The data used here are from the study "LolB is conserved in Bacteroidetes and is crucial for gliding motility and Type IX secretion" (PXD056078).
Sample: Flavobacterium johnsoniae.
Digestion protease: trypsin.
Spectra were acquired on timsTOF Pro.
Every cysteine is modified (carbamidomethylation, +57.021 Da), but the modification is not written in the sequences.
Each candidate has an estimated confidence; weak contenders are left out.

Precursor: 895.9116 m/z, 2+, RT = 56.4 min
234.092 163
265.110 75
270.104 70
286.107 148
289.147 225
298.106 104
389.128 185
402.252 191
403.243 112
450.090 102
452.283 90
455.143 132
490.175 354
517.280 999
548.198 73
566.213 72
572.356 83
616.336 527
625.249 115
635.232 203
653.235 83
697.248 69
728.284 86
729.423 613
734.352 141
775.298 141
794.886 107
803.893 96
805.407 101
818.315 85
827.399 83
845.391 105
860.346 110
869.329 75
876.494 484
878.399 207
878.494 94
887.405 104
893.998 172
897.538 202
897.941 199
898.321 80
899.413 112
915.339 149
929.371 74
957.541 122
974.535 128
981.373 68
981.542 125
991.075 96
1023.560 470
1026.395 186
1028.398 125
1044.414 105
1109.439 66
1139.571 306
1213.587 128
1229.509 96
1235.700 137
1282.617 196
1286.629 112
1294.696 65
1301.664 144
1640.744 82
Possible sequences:
#1 N[+0.9840]SEGTYDFFLVDLNR - confident
PTMs: deamidation on N1
Chemical formula: C80H115N19O28
Monoisotopic mass: 1789.8159 Da
Error: -4.0 ppm
Protein: Kdo domain containing protein (SAMN05444388_105263, A0A1M5P7I4)
Residues: 166-180
Organism: Flavobacterium johnsoniae
Observed mass: 1789.809 Da
Stretches of unproven order: N1-S2, E3-G4, L13-R15
Interpreted peaks:
389.128: b4
402.252: y3
490.175: b5
517.280: y4
616.336: y5
625.249: a6
635.232: b6-H2O
653.235: b6
729.423: y6
794.886: y13 2+
876.494: y7
887.405: precursor-NH3 2+
898.321: b8-NH3
915.339: b8
1023.560: y8
1044.414: b9-H2O
1301.664: y10